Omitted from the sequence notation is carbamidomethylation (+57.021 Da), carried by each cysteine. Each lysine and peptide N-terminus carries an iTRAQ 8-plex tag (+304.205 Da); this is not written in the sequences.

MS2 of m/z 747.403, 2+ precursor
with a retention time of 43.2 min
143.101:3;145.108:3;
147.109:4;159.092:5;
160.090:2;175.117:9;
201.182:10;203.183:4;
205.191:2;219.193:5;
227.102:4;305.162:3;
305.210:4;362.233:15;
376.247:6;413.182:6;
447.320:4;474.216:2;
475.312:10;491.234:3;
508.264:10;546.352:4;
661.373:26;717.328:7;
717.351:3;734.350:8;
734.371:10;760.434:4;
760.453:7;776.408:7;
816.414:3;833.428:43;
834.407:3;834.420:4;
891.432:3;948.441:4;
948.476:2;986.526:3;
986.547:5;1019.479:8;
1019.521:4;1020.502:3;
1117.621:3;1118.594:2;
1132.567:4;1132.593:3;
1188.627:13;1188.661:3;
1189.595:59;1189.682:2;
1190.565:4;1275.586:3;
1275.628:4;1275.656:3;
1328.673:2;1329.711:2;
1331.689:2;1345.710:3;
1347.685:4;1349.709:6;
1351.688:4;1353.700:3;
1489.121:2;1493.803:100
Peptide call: GIADVPEWFR (prob. 99%)
PTMs: only the fixed ones
Formula: C63[13C]7H104N17[15N]O18
Source protein: Acetoacetyl-CoA synthetase (Aacs, Q9D2R0)
Fragment ions:
y1 175.117
y3 508.264
y5 734.371
y6 833.428
y7 948.441
y8 1019.479
y9 1132.567
b1 362.233
b2 475.312
b3 546.352
b4 661.373
b5 760.453
b7 986.547
y2-NH3 305.162
y3-NH3 491.234
y5-NH3 717.328
y6-NH3 816.414
a2 447.320
precursor 1493.803
int PEW 413.182
imm. W 159.092
tag ion 305.210

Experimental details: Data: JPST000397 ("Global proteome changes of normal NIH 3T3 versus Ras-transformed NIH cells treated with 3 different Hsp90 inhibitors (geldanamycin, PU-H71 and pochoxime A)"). The sample was taken from Mus musculus. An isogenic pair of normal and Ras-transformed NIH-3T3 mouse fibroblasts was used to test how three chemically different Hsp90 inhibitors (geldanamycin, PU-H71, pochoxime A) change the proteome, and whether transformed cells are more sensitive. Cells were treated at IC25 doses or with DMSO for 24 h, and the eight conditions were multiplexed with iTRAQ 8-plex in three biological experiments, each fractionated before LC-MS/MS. Sample details: material: cultured fibroblast cells; time: 24 h treatment; medium: DMEM with 10% fetal bovine serum; mixed in run: normal NIH-3T3 and Ras-transformed NIH-3T3 cells treated with vehicle (DMSO), geldanamycin, PU-H71 or pochoxime A. Proteolysis: trypsin. Instrument = TripleTOF 5600.